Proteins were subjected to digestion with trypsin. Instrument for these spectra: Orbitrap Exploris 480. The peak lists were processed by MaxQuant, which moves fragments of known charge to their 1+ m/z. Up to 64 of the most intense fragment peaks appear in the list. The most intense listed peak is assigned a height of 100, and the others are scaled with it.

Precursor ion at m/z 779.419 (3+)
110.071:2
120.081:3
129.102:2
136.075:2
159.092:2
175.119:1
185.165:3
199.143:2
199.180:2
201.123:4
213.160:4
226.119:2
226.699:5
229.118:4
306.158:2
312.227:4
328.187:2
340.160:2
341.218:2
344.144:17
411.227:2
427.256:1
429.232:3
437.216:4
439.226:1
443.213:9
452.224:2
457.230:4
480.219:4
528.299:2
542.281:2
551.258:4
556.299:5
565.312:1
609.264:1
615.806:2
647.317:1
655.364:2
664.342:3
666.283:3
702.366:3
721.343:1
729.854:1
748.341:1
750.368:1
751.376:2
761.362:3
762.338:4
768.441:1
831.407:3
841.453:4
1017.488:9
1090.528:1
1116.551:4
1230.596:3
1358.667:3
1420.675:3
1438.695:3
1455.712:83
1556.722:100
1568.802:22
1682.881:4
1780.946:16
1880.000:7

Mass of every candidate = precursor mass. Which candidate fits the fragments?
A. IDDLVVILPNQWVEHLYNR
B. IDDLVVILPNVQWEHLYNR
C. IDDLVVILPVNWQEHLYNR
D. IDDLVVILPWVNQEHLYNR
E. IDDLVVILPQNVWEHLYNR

E. Ion types: b and y; matched: 18 for A, 18 for B, 17 for C, 17 for D and 21 for E.

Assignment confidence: 0.99
Fragment assignments: 1455.712 y11; 1568.802 y12; 344.144 b3; 1780.946 y14; 1017.488 y7; 443.213 internal-DDLV; 1880.000 y15; 556.299 b5; 457.230 b4; 229.118 b2; 1116.551 y8; 213.160 internal-LV; 312.227 internal-LVV; 841.453 y13(2+); 201.123 a2; 1438.695 y11-NH3; 1358.667 y10; 1230.596 y9; 429.232 a4; 702.366 y5; 831.407 y6; 185.165 internal-LV-CO; 340.160 internal-PQN; 655.364 b6; 136.075 immonium Y; 110.071 immonium H; 452.224 y3; 159.092 immonium W; 528.299 a5; 199.143 internal-VV; 615.806 y9(2+); 226.119 internal-PQ; 328.187 internal-DLV; 565.312 y4; 439.226 b4-H2O; 427.256 internal-DLVV; 175.119 y1; 768.441 b7